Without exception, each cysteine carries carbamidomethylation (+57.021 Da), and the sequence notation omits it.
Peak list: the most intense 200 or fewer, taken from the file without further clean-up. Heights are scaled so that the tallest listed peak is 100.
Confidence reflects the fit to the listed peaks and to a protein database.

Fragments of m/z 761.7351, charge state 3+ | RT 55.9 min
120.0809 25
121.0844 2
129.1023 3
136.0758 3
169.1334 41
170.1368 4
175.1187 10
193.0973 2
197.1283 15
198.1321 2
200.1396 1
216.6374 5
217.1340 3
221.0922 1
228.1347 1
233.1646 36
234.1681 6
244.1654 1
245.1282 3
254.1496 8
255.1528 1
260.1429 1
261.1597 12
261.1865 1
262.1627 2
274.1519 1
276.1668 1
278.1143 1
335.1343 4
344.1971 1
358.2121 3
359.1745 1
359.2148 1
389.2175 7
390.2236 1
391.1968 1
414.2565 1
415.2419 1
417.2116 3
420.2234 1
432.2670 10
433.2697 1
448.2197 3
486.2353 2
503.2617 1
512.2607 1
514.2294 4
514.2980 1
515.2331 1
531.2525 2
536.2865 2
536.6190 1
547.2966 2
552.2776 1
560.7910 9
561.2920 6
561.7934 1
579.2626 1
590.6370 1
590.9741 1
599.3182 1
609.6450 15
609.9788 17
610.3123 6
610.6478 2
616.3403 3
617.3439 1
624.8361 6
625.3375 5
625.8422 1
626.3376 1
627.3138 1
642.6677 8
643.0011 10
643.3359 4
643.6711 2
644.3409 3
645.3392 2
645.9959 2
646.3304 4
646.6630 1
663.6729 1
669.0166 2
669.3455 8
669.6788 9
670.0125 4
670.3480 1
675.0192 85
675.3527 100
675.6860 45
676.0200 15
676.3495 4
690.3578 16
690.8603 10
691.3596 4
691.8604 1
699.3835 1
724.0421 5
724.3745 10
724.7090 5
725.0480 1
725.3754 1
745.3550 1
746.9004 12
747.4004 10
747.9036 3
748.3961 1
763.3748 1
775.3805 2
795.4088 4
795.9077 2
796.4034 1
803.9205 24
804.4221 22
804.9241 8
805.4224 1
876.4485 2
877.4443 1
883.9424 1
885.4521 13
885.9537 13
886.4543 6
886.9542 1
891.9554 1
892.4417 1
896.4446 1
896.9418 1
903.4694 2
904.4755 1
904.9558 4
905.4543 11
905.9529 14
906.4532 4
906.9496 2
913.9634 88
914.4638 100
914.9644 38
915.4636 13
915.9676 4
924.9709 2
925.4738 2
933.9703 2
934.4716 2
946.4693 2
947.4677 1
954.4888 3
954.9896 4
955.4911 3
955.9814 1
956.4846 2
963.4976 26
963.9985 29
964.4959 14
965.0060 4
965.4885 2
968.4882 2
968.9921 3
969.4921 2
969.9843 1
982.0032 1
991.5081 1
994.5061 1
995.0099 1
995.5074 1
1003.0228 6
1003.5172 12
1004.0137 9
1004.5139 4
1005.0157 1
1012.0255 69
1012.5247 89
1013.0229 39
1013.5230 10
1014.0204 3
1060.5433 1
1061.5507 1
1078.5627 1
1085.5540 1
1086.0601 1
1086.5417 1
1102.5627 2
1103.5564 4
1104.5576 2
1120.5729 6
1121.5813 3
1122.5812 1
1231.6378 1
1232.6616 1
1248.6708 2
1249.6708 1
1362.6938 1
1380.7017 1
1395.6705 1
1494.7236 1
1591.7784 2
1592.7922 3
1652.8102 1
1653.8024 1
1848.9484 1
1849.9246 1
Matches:
1. LFPVGYNLMKPFLSEDTRR - 0.99
Modifications: none
Chemical formula: C105H163N27O28S
Mass error: -2.1 ppm
Intensity explained: 89%
Bonds covered: 16 of 18
Taxon: Homo sapiens
Neutral mass: 2282.183 Da
Peaks accounted for: {"675.3527": "y17(3+) isotope", "914.4638": "y15(2+) isotope", "1012.5247": "y17(2+) isotope", "913.9634": "y15(2+)", "675.0192": "y17(3+)", "1012.0255": "y17(2+)", "675.6860": "y17(3+) 2nd isotope", "169.1334": "internal PV-28", "1013.0229": "y17(2+) 2nd isotope", "914.9644": "y15(2+) 2nd isotope", "233.1646": "a2", "963.9985": "y16(2+) isotope", "963.4976": "y16(2+)", "120.0809": "Imm-F", "803.9205": "y13(2+)", "804.4221": "y13(2+) isotope", "690.3578": "y11(2+)", "676.0200": "y17(3+) 3rd isotope", "197.1283": "internal PV", "905.9529": "y15-17(2+) isotope", "964.4959": "y16(2+) 2nd isotope", "885.4521": "y14(2+)", "885.9537": "y14(2+) isotope", "915.4636": "y15(2+) 3rd isotope", "1003.5172": "y17-17(2+)", "746.9004": "y12(2+)", "261.1597": "b2", "905.4543": "y15-17(2+)", "747.4004": "y12(2+) isotope", "175.1187": "y1", "1013.5230": "y17(2+) 3rd isotope", "643.0011": "y16(3+) isotope", "690.8603": "y11(2+) isotope", "432.2670": "y3", "724.3745": "y18(3+) isotope", "1004.0137": "y17-17(2+) isotope", "560.7910": "y9(2+)", "254.1496": "internal PVG", "804.9241": "y13(2+) 2nd isotope", "642.6677": "y16(3+)", "1003.0228": "y17-18(2+)", "1120.5729": "y9", "886.4543": "y14(2+) 2nd isotope", "561.2920": "y9(2+) isotope", "624.8361": "y10(2+)", "234.1681": "a2 isotope", "724.7090": "y18(3+) 2nd isotope", "216.6374": "y3(2+)", "724.0421": "y18(3+)", "625.3375": "y10(2+) isotope", "1103.5564": "y9-17", "335.1343": "internal GYN", "904.9558": "y15-18(2+)", "1004.5139": "y17-17(2+) 2nd isotope", "170.1368": "internal PV-28 isotope", "954.9896": "y16-17(2+)", "795.4088": "y13-17(2+)", "643.3359": "y16(3+) 2nd isotope", "691.3596": "y11(2+) 2nd isotope", "906.4532": "y15-17(2+) 2nd isotope", "965.0060": "y16(2+) 3rd isotope", "417.2116": "internal PVGY", "1121.5813": "y9 isotope", "358.2121": "b3", "245.1282": "internal FP", "747.9036": "y12(2+) 2nd isotope", "644.3409": "internal PVGYNL", "955.4911": "y16-17(2+) isotope", "448.2197": "internal GYNL", "136.0758": "Imm-Y", "217.1340": "internal FP-28", "968.9921": "b17-17(2+) isotope", "954.4888": "y16-18(2+)", "547.2966": "y4", "1104.5576": "y9-17 isotope", "968.4882": "b17-17(2+)", "1102.5627": "y9-18", "795.9077": "y13-17(2+) isotope", "531.2525": "internal PVGYN", "193.0973": "internal GY-28", "969.4921": "b17-17(2+) 2nd isotope", "643.6711": "y16(3+) 3rd isotope", "198.1321": "internal PV isotope", "121.0844": "Imm-F isotope", "876.4485": "y7", "262.1627": "b2 isotope", "906.9496": "y15-17(2+) 3rd isotope", "645.3392": "internal PVGYNL isotope", "1248.6708": "y10", "886.9542": "y14(2+) 3rd isotope", "561.7934": "y9(2+) 2nd isotope", "278.1143": "internal YN", "763.3748": "y6", "503.2617": "y8-18(2+)", "805.4224": "y13(2+) 3rd isotope", "260.1429": "internal MK", "1086.0601": "y18(2+) isotope", "625.8422": "y10(2+) 2nd isotope", "796.4034": "y13-17(2+) 2nd isotope", "433.2697": "y3 isotope", "1005.0157": "y17-17(2+) 3rd isotope", "725.0480": "y18(3+) 3rd isotope", "1085.5540": "y18(2+)", "200.1396": "internal NL-28", "344.1971": "internal FPV", "415.2419": "y3-17", "552.2776": "y9-17(2+)", "1231.6378": "y10-17", "274.1519": "y4(2+)", "221.0922": "internal GY", "391.1968": "internal YNL", "877.4443": "y7 isotope", "691.8604": "y11(2+) 3rd isotope", "228.1347": "internal NL", "359.1745": "internal NLM", "414.2565": "y3-18", "1122.5812": "y9 2nd isotope", "1249.6708": "y10 isotope", "255.1528": "internal PVG isotope", "1362.6938": "y11-17", "359.2148": "b3 isotope", "514.2980": "b5", "745.3550": "y6-18", "512.2607": "y8(2+)"}

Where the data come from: This sample is of Homo sapiens origin. Proteins were cut into peptides with trypsin. MS/MS fragmentation: HCD.